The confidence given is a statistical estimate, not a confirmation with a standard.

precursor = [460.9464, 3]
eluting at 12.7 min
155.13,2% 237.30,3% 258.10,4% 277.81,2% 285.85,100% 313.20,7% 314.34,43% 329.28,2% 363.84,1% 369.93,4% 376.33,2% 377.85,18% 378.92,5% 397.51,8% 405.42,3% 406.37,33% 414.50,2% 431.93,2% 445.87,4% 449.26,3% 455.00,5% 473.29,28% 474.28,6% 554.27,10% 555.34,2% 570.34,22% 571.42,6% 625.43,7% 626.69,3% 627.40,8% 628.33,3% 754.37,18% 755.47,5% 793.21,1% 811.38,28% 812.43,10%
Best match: [TMT6plex]-VPQAEGPPK[TMT6plex]
Assignment confidence: 0.99
PTMs: a TMT 6/10/11-plex tag on the N-terminus and a TMT 6/10/11-plex tag on K9 | Chemical formula: C57[13C]8H107N13[15N]2O17 | Monoisotopic mass: 1379.8178 Da | Precursor error: -0.3 ppm | Matched intensity: 90% | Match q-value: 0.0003 | Source protein: Protein scribble homolog (SCRIB, Q14160) | Location: 1367-1375
Peak annotations: 285.85 y3++; 314.34 y4++; 406.37 b6++; 473.29 y2; 811.38 b6; 570.34 y3; 377.85 b5++; 754.37 b5; 812.43 b6 iso1; 554.27 b3; 627.40 y4; 625.43 b4; 313.20 b4++; 474.28 y2 iso1; 571.42 y3 iso1; 755.47 b5 iso1; 445.87 b7-H2O++; 628.33 y4 iso1; 237.30 y2++; 329.28 b1; 376.33 y1; 414.50 y6++; 555.34 b3 iso1

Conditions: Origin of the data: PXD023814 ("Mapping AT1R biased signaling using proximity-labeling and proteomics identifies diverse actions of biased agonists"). The sample material stems from Homo sapiens. Sample details: material: cells (streptavidin-enriched proximity-labeled proteins); genotype: doxycycline-inducible AT1R-APEX overexpression; extract: biotin-streptavidin enrichment; method: TMT multiplexed labeling, Orbitrap. Peptides were produced with trypsin as the protease. Fragmentation by CID. MS2 resolution: low (0.5 m/z tolerance).